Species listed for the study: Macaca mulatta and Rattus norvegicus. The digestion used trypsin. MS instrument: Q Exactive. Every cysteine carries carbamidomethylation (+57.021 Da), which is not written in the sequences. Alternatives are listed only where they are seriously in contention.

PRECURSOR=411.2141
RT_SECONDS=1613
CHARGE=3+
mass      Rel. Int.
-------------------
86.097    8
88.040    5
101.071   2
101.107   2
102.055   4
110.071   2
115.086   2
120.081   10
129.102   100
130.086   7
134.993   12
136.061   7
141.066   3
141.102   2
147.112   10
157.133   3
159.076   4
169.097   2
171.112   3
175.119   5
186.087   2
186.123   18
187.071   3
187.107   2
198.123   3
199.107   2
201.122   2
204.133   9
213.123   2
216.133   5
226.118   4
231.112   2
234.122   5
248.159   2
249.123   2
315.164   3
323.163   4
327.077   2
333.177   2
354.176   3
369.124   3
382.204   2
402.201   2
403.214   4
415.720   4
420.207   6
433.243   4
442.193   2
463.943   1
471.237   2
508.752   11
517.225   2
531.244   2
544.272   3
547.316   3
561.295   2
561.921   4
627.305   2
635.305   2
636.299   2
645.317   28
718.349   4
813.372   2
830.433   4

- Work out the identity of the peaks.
  147.11,y1 +K
204.13,y2 +G
333.18,y3 +E
420.21,y4 +S
645.32,y6 +PQ
323.16,y6^2
830.43,y8 +GK
415.72,y8^2
508.75,y10^2 +GE
382.20,y11^3 +K
216.13,b2 +SK
402.20,b4 +GE
129.10,y1-H2O
130.09,y1-NH3
186.12,y2-H2O
187.11,y2-NH3
315.16,y3-H2O
531.24,y5-NH3
627.31,y6-H2O
471.24,y9-H2O^2
198.12,b2-H2O
199.11,b2-NH3
442.19,b5-NH3
101.07,imm Q
101.11,imm K
102.06,imm E

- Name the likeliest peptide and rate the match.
  SKGEGKPQSEGK
ID confidence: near certain